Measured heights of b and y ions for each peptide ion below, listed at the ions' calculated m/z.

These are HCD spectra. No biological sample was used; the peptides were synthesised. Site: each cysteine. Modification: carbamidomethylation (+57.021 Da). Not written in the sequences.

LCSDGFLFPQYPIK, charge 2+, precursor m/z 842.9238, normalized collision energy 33
147.113 ... 7% [y1]
260.197 ... 2% [y2]
274.122 ... 27% [b2]
357.250 ... 48% [y3]
361.154 ... 5% [b3]
476.181 ... 6% [b4]
520.313 ... 25% [y4]
533.202 ... 2% [b5]
605.337 ... 1% [y10²⁺]
648.372 ... 4% [y5]
680.271 ... 7% [b6]
745.424 ... 100% [y6]
793.355 ... 2% [b7]
892.493 ... 41% [y7]
940.423 ... 1% [b8]
1005.577 ... 24% [y8]
1037.476 ... 1% [b9]
1152.645 ... 6% [y9]
1165.535 ... 1% [b10]
1209.667 ... 12% [y10]
1324.694 ... 7% [y11]
1411.726 ... 17% [y12]
1571.756 ... 1% [y13]

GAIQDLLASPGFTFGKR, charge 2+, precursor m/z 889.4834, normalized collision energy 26
175.119 ... 8% [y1]
242.150 ... 15% [b3]
360.235 ... 4% [y3]
370.208 ... 5% [b4]
455.251 ... 1% [y8²⁺]
485.235 ... 19% [b5]
507.304 ... 3% [y4]
598.320 ... 32% [b6]
608.352 ... 6% [y5]
647.369 ... 7% [y12²⁺]
704.883 ... 5% [y13²⁺]
711.404 ... 24% [b7]
755.420 ... 1% [y6]
768.912 ... 22% [y14²⁺]
782.441 ... 23% [b8]
812.441 ... 4% [y7]
825.454 ... 14% [y15²⁺]
869.473 ... 21% [b9]
909.494 ... 100% [y8]
996.526 ... 89% [y9]
1067.563 ... 95% [y10]
1180.647 ... 51% [y11]
1293.731 ... 12% [y12]
1408.758 ... 13% [y13]
1536.817 ... 1% [y14]

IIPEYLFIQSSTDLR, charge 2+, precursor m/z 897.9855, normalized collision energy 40
175.119 ... 19% [y1]
227.175 ... 4% [b2]
288.203 ... 100% [y2]
403.230 ... 3% [y3]
504.278 ... 2% [y4]
591.310 ... 5% [y5]
616.334 ... 1% [b5]
678.342 ... 15% [y6]
806.400 ... 19% [y7]
876.487 ... 1% [b7]
919.484 ... 24% [y8]
1066.553 ... 32% [y9]
1179.637 ... 14% [y10]
1342.700 ... 13% [y11]
1471.743 ... 5% [y12]
1568.796 ... 10% [y13]

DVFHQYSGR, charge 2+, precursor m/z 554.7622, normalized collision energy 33
175.119 ... 9% [y1]
215.103 ... 18% [b2]
232.140 ... 4% [y2]
319.172 ... 9% [y3]
362.171 ... 2% [b3]
374.180 ... 78% [y6²⁺]
439.196 ... 5% [b7²⁺]
447.714 ... 35% [y7²⁺]
482.236 ... 49% [y4]
497.249 ... 7% [y8²⁺]
499.230 ... 11% [b4]
610.294 ... 100% [y5]
627.289 ... 6% [b5]
747.353 ... 72% [y6]
790.352 ... 2% [b6]
877.384 ... 4% [b7]
894.422 ... 35% [y7]

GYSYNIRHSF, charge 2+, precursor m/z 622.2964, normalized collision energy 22
166.086 ... 5% [y1]
221.092 ... 21% [b2]
253.118 ... 25% [y2]
308.124 ... 18% [b3]
390.177 ... 15% [y3]
468.738 ... 20% [y7²⁺]
496.241 ... 26% [b8²⁺]
512.254 ... 100% [y8²⁺]
539.757 ... 94% [b9²⁺]
546.278 ... 33% [y4]
585.230 ... 4% [b5]
593.786 ... 13% [y9²⁺]
659.362 ... 18% [y5]
698.314 ... 4% [b6]
773.405 ... 38% [y6]
854.416 ... 23% [b7]
936.469 ... 26% [y7]
991.474 ... 29% [b8]
1023.501 ... 48% [y8]

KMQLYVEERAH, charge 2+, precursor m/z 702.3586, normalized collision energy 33
156.077 ... 100% [y1]
227.114 ... 9% [y2]
260.143 ... 13% [b2]
370.688 ... 3% [y6²⁺]
383.215 ... 14% [y3]
388.201 ... 18% [b3]
452.220 ... 4% [y7²⁺]
501.285 ... 10% [b4]
512.258 ... 32% [y4]
572.791 ... 2% [y9²⁺]
589.305 ... 4% [b9²⁺]
638.311 ... 3% [y10²⁺]
641.300 ... 33% [y5]
664.349 ... 5% [b5]
740.369 ... 50% [y6]
763.417 ... 4% [b6]
903.432 ... 75% [y7]
1016.516 ... 42% [y8]
1144.575 ... 32% [y9]
1177.603 ... 2% [b9]
1275.615 ... 22% [y10]

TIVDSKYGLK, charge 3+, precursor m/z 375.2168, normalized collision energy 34
147.113 ... 52% [y1]
215.139 ... 42% [b2]
260.197 ... 14% [y2]
304.692 ... 4% [y5²⁺]
317.218 ... 40% [y3]
348.208 ... 39% [y6²⁺]
405.721 ... 34% [y7²⁺]
455.256 ... 16% [y8²⁺]
480.282 ... 89% [y4]
608.377 ... 17% [y5]
695.409 ... 54% [y6]
810.436 ... 100% [y7]
909.504 ... 10% [y8]

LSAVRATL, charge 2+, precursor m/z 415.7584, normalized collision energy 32
132.102 ... 9% [y1]
201.123 ... 9% [b2]
233.150 ... 1% [y2]
460.288 ... 7% [y4]
527.330 ... 2% [b5]
559.356 ... 15% [y5]
630.393 ... 61% [y6]
699.415 ... 8% [b7]
717.425 ... 100% [y7]

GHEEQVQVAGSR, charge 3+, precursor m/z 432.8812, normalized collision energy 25
175.119 ... 2% [y1]
195.088 ... 5% [b2]
195.608 ... 5% [y4²⁺]
245.143 ... 5% [y5²⁺]
262.151 ... 3% [y2]
309.172 ... 2% [y6²⁺]
319.172 ... 43% [y3]
324.130 ... 6% [b3]
340.654 ... 21% [b6²⁺]
390.210 ... 100% [y4]
404.683 ... 16% [b7²⁺]
453.173 ... 10% [b4]
454.217 ... 7% [b8²⁺]
489.278 ... 100% [y5]
581.231 ... 79% [b5]
617.337 ... 36% [y6]
680.300 ... 49% [b6]
716.405 ... 2% [y7]
808.358 ... 34% [b7]
907.427 ... 2% [b8]

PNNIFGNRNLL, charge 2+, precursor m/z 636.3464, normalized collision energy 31
132.102 ... 2% [y1]
212.103 ... 32% [b2]
245.186 ... 2% [y2]
326.146 ... 52% [b3]
439.230 ... 13% [b4]
457.236 ... 1% [b8²⁺]
514.257 ... 9% [b9²⁺]
515.330 ... 3% [y4]
570.799 ... 6% [b10²⁺]
586.298 ... 3% [b5]
629.373 ... 4% [y5]
686.394 ... 41% [y6]
833.463 ... 100% [y7]
913.464 ... 2% [b8]
946.547 ... 23% [y8]
1027.507 ... 4% [b9]
1060.590 ... 31% [y9]
1140.591 ... 1% [b10]
1174.633 ... 21% [y10]

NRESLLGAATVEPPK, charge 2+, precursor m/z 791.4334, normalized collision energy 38
147.113 ... 23% [y1]
244.166 ... 60% [y2]
341.218 ... 100% [y3]
421.230 ... 6% [b8²⁺]
507.272 ... 6% [b10²⁺]
841.453 ... 9% [b8]
912.490 ... 7% [b9]
1013.537 ... 17% [b10]
1112.606 ... 9% [b11]
1241.648 ... 43% [b12]
1311.715 ... 5% [y13]

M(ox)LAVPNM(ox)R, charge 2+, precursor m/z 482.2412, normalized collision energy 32
175.119 ... 6% [y1]
261.127 ... 83% [b2]
267.129 ... 10% [y4²⁺]
316.663 ... 1% [y5²⁺]
322.154 ... 1% [y2]
332.164 ... 61% [b3]
408.723 ... 1% [y7²⁺]
431.232 ... 3% [b4]
436.197 ... 3% [y3]
533.250 ... 100% [y4]
632.318 ... 36% [y5]
703.356 ... 65% [y6]
816.440 ... 8% [y7]

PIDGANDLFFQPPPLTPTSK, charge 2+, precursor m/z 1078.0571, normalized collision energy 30
147.113 ... 1% [y1]
211.144 ... 4% [b2]
234.145 ... 4% [y2]
326.171 ... 10% [b3]
335.193 ... 2% [y3]
383.193 ... 3% [b4]
432.245 ... 32% [y4]
454.230 ... 5% [b5]
533.293 ... 10% [y5]
533.301 ... 10% [y10²⁺]
568.273 ... 6% [b6]
683.299 ... 15% [b7]
743.430 ... 8% [y7]
796.384 ... 6% [b8]
840.483 ... 17% [y8]
915.475 ... 2% [y17²⁺]
937.535 ... 100% [y9]
943.452 ... 6% [b9]
1065.594 ... 4% [y10]
1090.520 ... 4% [b10]
1212.662 ... 8% [y11]
1218.579 ... 10% [b11]
1315.632 ... 1% [b12]
1359.731 ... 7% [y12]
1472.815 ... 2% [y13]
1509.737 ... 1% [b14]
1587.842 ... 2% [y14]
1723.869 ... 1% [b16]